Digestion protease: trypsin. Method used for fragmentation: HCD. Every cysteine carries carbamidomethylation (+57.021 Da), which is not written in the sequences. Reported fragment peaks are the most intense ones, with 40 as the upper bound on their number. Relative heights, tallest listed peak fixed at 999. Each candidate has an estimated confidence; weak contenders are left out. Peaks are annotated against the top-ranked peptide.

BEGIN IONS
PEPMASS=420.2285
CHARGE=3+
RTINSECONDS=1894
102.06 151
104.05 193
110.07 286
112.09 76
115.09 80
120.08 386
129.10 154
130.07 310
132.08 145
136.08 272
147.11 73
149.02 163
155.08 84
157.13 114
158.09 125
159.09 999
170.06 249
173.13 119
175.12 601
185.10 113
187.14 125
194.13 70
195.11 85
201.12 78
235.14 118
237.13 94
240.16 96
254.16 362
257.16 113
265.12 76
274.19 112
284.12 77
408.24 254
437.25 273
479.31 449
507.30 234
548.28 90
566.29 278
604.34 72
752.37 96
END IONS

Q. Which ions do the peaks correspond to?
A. [(175.12, "y1 +R"), (274.19, "y2 +V"), (437.25, "y3 +Y"), (566.29, "y4 +E"), (752.37, "y5 +W"), (254.16, "b2 +PR"), (408.24, "b4 +PG"), (507.30, "b5 +V"), (158.09, "y1-NH3"), (257.16, "y2-NH3"), (548.28, "y4-H2O"), (237.13, "b2-NH3"), (479.31, "a5"), (155.08, "internal PG"), (102.06, "imm E"), (112.09, "imm R-NH3"), (136.08, "imm Y"), (159.09, "imm W")]

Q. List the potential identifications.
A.
  PRPGVWEYVR (99%)